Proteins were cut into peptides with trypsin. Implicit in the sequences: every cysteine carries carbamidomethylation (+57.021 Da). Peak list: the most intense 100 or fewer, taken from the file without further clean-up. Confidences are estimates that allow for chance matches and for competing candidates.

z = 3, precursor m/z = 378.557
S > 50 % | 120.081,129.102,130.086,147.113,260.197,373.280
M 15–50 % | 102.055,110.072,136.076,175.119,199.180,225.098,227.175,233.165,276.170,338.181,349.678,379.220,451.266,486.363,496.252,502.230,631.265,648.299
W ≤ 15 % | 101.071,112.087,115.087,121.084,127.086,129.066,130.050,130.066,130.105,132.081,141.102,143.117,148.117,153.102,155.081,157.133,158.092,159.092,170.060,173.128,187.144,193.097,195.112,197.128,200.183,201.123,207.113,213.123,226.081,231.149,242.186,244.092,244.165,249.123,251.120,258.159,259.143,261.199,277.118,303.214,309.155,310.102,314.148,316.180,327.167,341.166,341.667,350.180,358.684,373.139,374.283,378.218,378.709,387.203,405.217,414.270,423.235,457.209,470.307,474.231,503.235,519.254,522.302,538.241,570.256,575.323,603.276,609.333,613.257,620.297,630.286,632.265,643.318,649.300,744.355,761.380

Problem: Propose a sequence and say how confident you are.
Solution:
1) KFENEIILK (0.99)

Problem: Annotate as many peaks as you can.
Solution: E immonium = 102.055, F immonium = 120.081, F immonium isotope = 121.084, y1-18 = 129.102, y1-17 = 130.086, y1 = 147.113, y1 isotope = 148.117, y3^2+ = 187.144, II-28 internal = 199.180, II-28 internal isotope = 200.183, EN-18 internal = 226.081, II internal = 227.175, y2-18 = 242.186, EN internal = 244.092, FE-28 internal = 249.123, b2-18 = 258.159, b2-17 = 259.143, y2 = 260.197, y2 isotope = 261.199, b2 = 276.170, FE internal = 277.118, y3 = 373.280, y3 isotope = 374.283, b3-18 = 387.203, b3 = 405.217, y4 = 486.363, b4-17 = 502.230, b4-17 isotope = 503.235, b4 = 519.254, b5-18 = 630.286, b5-17 = 631.265, b5-17 isotope = 632.265, b5 = 648.299, b5 isotope = 649.300, b6-17 = 744.355, b6 = 761.380